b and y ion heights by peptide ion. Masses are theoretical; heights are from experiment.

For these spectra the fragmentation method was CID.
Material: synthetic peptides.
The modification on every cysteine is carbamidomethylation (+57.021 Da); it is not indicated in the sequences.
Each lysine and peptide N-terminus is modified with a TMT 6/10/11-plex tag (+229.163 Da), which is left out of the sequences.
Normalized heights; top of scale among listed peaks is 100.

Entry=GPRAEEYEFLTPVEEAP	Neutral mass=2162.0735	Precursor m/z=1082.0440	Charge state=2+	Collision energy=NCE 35
Mass  INTENSITY  assignment
544.261  7  y5
581.291  1  b8²⁺
641.314  3  y6
654.825  3  b9²⁺
711.367  5  b10²⁺
740.425  5  b5
742.362  2  y7
761.891  13  b11²⁺
810.417  15  b12²⁺
859.951  10  b13²⁺
869.468  3  b6
924.472  19  b14²⁺
988.994  64  b15²⁺
1002.514  2  y9
1024.512  100  b16²⁺
1032.531  3  b7
1161.574  5  b8
1308.642  4  b9
1421.726  12  b10
1522.774  24  b11
1619.827  14  b12
1718.895  1  b13

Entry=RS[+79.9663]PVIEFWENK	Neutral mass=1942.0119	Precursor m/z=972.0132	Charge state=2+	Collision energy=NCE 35
Mass  INTENSITY  assignment
376.276  29  y1
386.271  15  b1
490.319  23  y2
496.262  1  b6²⁺
553.270  2  b2
569.797  2  b7²⁺
597.821  2  y7²⁺
619.361  15  y3
647.356  3  y8²⁺
650.322  5  b3
662.836  2  b8²⁺
695.882  5  y9²⁺
727.358  6  b9²⁺
749.391  13  b4
779.381  3  y10²⁺
784.379  100  b10²⁺
805.441  23  y4
862.475  31  b5
952.509  46  y5
991.518  14  b6
1081.552  35  y6
1138.586  8  b7
1194.636  16  y7
1293.704  3  y8
1324.665  5  b8
1390.757  85  y9
1453.708  9  b9
1557.755  5  y10
1567.751  7  b10

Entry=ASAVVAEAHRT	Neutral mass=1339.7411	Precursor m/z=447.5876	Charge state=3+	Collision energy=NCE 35
Mass  INTENSITY  assignment
207.116  3  y3²⁺
242.635  9  y4²⁺
276.167  10  y2
307.156  4  y5²⁺
342.675  37  y6²⁺
388.239  2  b2
392.209  23  y7²⁺
413.226  30  y3
459.276  19  b3
484.263  42  y4
533.298  11  b9²⁺
558.345  100  b4
611.349  1  b10²⁺
613.305  42  y5
657.413  53  b5
684.342  45  y6
728.450  13  b6
783.411  6  y7
857.493  4  b7
928.530  3  b8

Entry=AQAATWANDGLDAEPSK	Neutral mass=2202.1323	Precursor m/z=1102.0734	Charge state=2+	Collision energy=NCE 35
Mass  INTENSITY  assignment
376.276  12  y1
429.266  14  b2
463.308  4  y2
500.303  15  b3
560.361  100  y3
571.340  23  b4
672.388  26  b5
673.344  5  y11²⁺
689.403  9  y4
760.440  65  y5
858.467  19  b6
875.467  15  y6
929.504  23  b7
988.551  4  y7
1043.547  12  b8
1045.573  85  y8
1158.574  81  b9
1160.600  12  y9
1215.596  5  b10
1274.643  17  y10
1328.680  12  b11
1345.680  25  y11
1443.707  52  b12
1514.744  11  b13
1531.759  13  y12
1632.807  12  y13
1643.786  42  b14
1703.844  6  y14
1774.881  4  y15
1827.871  2  b16
1902.939  1  y16

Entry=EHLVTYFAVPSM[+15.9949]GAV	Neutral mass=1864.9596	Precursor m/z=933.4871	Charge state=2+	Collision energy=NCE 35
Mass  INTENSITY  assignment
393.180  1  y4
560.305  2  b7²⁺
577.265  55  y6
595.824  3  b8²⁺
609.356  2  b3
645.358  4  b9²⁺
676.333  6  y7
708.424  5  b4
747.371  1  y8
809.472  2  b5
810.918  1  b12²⁺
839.429  2  b13²⁺
874.948  9  b14²⁺
894.439  2  y9
972.535  6  b6
1119.604  7  b7
1190.641  16  b8
1289.709  100  b9

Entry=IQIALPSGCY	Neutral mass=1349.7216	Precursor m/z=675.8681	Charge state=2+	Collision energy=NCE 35
Mass  INTENSITY  assignment
471.313  1  b2
583.218  90  y5
584.397  23  b3
655.434  11  b4
696.302  10  y6
768.518  100  b5
880.423  1  y8
952.603  2  b7
1009.624  2  b8

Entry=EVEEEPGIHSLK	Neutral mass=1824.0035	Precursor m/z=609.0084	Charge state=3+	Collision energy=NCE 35
Mass  INTENSITY  assignment
357.229  29  y4²⁺
359.213  11  b1
376.276  21  y1
413.771  3  y5²⁺
442.282  4  y6²⁺
458.281  4  b2
489.360  24  y2
490.808  100  y7²⁺
555.329  11  y8²⁺
576.392  55  y3
587.324  33  b3
619.851  3  y9²⁺
625.317  25  b9²⁺
668.833  16  b10²⁺
684.372  2  y10²⁺
713.451  24  y4
716.366  27  b4
725.375  7  b11²⁺
733.906  20  y11²⁺
826.535  8  y5
845.409  74  b5
883.556  2  y6
942.462  1  b6
980.609  2  y7
999.483  14  b7
1112.567  28  b8

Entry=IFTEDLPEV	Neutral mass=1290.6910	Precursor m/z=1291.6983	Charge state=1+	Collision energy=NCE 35
Mass  INTENSITY  assignment
490.323  3  b2
591.370  3  b3
720.413  8  b4
835.440  100  b5
948.524  89  b6
949.451  4  y8
1045.577  3  b7
1174.619  32  b8

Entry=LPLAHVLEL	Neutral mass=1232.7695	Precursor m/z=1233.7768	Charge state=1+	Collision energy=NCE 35
Mass  INTENSITY  assignment
440.307  2  b2
553.391  12  b3
610.356  4  y5
624.428  31  b4
681.393  2  y6
761.487  63  b5
860.556  83  b6
891.530  51  y8
973.640  58  b7
1102.682  100  b8

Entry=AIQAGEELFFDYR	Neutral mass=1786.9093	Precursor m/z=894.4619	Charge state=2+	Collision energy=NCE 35
Mass  INTENSITY  assignment
301.207  7  b1
338.182  65  y2
414.291  10  b2
453.209  1  y3
542.350  15  b3
600.278  2  y4
613.387  11  b4
670.409  4  b5
747.346  5  y5
799.451  12  b6
860.430  11  y6
928.494  16  b7
989.473  8  y7
1041.578  14  b8
1118.515  2  y8
1175.537  14  y9
1188.646  12  b9
1246.574  13  y10
1335.715  6  b10
1374.632  10  y11
1450.742  100  b11
1487.717  9  y12
1613.805  4  b12

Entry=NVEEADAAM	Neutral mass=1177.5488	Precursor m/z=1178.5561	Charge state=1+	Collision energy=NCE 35
Mass  INTENSITY  assignment
344.213  2  b1
443.282  5  b2
572.324  13  b3
701.367  22  b4
772.404  17  b5
887.431  100  b6
958.468  64  b7
1029.505  81  b8